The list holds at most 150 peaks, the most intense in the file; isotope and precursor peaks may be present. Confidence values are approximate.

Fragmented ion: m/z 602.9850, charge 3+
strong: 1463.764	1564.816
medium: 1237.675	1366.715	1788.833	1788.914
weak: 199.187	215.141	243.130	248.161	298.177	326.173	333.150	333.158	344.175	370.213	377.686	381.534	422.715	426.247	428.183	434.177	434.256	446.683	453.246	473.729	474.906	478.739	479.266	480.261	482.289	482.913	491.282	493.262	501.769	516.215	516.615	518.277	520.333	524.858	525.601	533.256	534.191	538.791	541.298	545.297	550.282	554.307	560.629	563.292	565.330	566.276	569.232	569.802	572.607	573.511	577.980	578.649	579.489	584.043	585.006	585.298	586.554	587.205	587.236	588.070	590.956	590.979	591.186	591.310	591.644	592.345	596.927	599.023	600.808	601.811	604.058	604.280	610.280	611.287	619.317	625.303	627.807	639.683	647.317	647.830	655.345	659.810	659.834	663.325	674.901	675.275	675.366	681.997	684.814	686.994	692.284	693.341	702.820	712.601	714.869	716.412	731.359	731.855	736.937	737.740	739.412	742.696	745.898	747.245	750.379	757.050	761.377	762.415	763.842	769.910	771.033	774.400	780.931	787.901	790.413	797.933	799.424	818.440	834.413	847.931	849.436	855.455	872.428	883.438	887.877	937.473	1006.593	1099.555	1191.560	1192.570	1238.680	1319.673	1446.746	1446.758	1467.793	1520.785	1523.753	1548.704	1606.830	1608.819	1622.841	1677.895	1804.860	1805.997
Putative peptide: ELTPEVRENFINFAK
Confidence in the match: firm
Close rivals: none in contention
PTMs: none | Formula: C82H127N21O25 | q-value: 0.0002 | Protein match: Lipocalin 2 (LCN2, E1B6Z6) | Organism: Bos taurus | Precursor neutral mass: 1805.933 Da | Order taken from the database: R7-N9, N12-K15
Fragment matches: 215.141 = a2, 243.130 = b2, 326.173 = b3-H2O, 333.158 = int NFA, 344.175 = b3, 370.213 = y6++, 479.266 = y4, 569.802 = y9++, 592.345 = y5, 739.412 = y6, 774.400 = y13-NH3++, 937.473 = b8-NH3, 1237.675 = y10, 1238.680 = y10 isotope, 1366.715 = y11, 1446.746 = y12-NH3, 1463.764 = y12, 1564.816 = y13, 1677.895 = y14

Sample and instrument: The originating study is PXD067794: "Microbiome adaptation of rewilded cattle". Species sampled: Bos taurus. Sample details: material: feces; setting: rewilded free-ranging herd, forest and coastal foraging; extract: microbial cell protein, in-gel tryptic digest. Peptides were produced with trypsin as the protease. Acquisition was done on timsTOF Pro.